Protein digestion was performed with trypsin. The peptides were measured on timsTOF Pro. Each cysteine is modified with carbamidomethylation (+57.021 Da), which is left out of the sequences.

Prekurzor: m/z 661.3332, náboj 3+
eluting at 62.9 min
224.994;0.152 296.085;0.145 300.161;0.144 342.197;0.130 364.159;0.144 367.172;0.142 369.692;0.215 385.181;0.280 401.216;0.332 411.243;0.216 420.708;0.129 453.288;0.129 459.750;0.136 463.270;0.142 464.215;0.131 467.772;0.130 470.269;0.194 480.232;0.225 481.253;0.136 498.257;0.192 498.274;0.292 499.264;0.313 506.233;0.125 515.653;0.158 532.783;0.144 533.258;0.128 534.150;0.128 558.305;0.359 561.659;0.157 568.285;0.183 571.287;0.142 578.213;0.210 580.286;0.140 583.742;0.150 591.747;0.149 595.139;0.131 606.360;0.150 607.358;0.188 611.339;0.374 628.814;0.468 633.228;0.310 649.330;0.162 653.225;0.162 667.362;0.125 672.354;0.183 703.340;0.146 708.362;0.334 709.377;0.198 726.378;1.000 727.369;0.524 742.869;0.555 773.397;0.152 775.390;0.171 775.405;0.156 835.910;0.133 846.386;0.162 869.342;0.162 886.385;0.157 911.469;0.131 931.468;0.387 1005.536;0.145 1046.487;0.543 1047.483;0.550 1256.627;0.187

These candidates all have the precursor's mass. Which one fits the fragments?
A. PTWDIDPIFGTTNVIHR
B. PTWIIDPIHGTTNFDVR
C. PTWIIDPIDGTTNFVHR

Option C. Per candidate, the matched b and y ions number 1 for A, 8 for B and 13 for C.

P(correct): 0.99
Fragment ions: b6 726.378 | y13^2+ 742.869 | y9 13C 1047.483 | y9 1046.487 | y11^2+ 628.814 | y8 931.468 | b5 611.339 | y4 558.305 | b6-H2O 708.362 | internal-TWI 401.216 | b4 498.274 | b3 385.181 | y3 411.243 | a4 470.269 | y11 1256.627 | y5 672.354 | y6 773.397 | b3-H2O 367.172 | y10-H2O^2+ 571.287 | y10^2+ 580.286 | internal-IID 342.197